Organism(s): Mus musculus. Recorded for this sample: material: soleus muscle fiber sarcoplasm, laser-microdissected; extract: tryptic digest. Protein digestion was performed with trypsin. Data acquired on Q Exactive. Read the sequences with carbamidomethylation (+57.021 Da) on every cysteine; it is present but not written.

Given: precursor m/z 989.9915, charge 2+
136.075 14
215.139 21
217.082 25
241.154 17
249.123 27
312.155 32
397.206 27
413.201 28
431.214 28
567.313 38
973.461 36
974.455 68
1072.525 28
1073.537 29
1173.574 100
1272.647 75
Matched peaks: 397.206: y3 +SYK; 567.313: y5 +GI; 973.461: y8 +NYE; 1072.525: y9 +V; 1173.574: y10 +T; 1272.647: y11 +V; 217.082: b2 +DT; 431.214: b4 +IT; 312.155: b3-H2O; 413.201: b4-H2O; 215.139: int. TI; 249.123: int. TF; 136.075: immonium Y; 1073.537: y9 M+1
Ranking:
1. DTITFEVTVNYEGISYK: 90%
Molecular formula: C90H135N19O31
Calculated mass: 1977.9571 Da
Precursor error: +5.7 ppm
Protein match: Titin (Ttn, A2ASS6)
Residues: 2990-3006
Protein's organism: Mus musculus
Neutral mass: 1977.968 Da